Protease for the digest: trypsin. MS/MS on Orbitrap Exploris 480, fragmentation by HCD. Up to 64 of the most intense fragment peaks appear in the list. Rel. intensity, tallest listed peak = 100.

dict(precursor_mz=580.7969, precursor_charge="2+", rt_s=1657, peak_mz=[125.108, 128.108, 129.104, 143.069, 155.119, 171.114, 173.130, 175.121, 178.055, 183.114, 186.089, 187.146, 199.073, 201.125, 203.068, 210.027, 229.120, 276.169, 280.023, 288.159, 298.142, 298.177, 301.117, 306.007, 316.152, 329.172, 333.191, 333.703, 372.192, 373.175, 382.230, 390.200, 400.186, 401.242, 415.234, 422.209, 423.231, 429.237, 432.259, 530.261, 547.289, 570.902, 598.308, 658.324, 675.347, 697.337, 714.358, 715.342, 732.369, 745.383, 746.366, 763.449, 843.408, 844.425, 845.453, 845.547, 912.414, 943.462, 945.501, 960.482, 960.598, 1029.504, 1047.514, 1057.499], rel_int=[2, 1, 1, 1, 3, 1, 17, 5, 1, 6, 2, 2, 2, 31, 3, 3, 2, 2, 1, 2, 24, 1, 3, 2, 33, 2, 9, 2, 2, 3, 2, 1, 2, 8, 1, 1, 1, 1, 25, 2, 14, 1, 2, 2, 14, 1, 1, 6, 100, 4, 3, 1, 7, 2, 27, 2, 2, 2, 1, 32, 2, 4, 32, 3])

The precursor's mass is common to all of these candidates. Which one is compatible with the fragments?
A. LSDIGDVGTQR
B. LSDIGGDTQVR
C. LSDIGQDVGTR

C fits best.

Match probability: 0.99
What each peak is:
| m/z | ion |
|---|---|
| 175.121 | y1 |
| 276.169 | y2 |
| 333.191 | y3 |
| 432.259 | y4 |
| 547.289 | y5 |
| 675.347 | y6 |
| 732.369 | y7 |
| 845.453 | y8 |
| 423.231 | y8^2+ |
| 960.482 | y9 |
| 1047.514 | y10 |
| 201.125 | b2 |
| 316.152 | b3 |
| 429.237 | b4 |
| 415.234 | y4-17 |
| 530.261 | y5-17 |
| 658.324 | y6-17 |
| 329.172 | y6-18^2+ |
| 714.358 | y7-18 |
| 715.342 | y7-17 |
| 943.462 | y9-17 |
| 1029.504 | y10-18 |
| 183.114 | b2-18 |
| 298.142 | b3-18 |
| 173.130 | a2 |
| 288.159 | a3 |
| 401.242 | a4 |
| 171.114 | internal-IG |
| 186.089 | internal-GQ |
| 203.068 | internal-SD |
| 229.120 | internal-DI |
| 301.117 | internal-GQD |
| 373.175 | internal-SDIG |
| 400.186 | internal-GQDV |